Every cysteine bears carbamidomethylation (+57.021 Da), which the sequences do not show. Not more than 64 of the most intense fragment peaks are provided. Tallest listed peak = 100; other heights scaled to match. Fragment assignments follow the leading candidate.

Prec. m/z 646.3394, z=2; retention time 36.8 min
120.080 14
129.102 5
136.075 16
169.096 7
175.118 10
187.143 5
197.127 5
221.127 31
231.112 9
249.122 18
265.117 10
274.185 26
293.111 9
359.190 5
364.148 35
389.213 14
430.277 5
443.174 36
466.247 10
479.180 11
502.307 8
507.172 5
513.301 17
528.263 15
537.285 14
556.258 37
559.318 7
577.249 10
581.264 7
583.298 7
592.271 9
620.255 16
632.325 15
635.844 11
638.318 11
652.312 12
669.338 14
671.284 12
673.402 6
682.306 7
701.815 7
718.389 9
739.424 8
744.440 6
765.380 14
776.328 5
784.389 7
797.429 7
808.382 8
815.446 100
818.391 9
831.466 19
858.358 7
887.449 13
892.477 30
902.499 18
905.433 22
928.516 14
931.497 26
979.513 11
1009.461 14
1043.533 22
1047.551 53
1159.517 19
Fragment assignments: 120.080 imm. F, 129.102 y1-H2O, 221.127 a2, 231.112 b2-H2O, 249.122 b2, 364.148 b3, 443.174 internal PSEE, 556.258 internal PSEEI, 718.389 y6, 797.429 y7-H2O, 815.446 y7
Sequences that fit:
- TFDLPSEEIIK (strong, 90%)
Modifications: none | Molecular formula: C59H94N12O20 | Calculated monoisotopic mass: 1290.6707 Da | Explained intensity: 31% | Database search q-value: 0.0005 | Observed mass: 1290.664 Da

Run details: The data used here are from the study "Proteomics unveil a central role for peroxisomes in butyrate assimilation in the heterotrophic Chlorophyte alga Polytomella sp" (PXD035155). Organism: Polytomella sp. SAG 198.80. Sample details: strain: SAG 198.80; material: cells; medium: HAP medium with acetate (1 gC/L); time: exponential growth phase. Proteins were subjected to digestion with trypsin. Analysis was carried out on Q Exactive HF.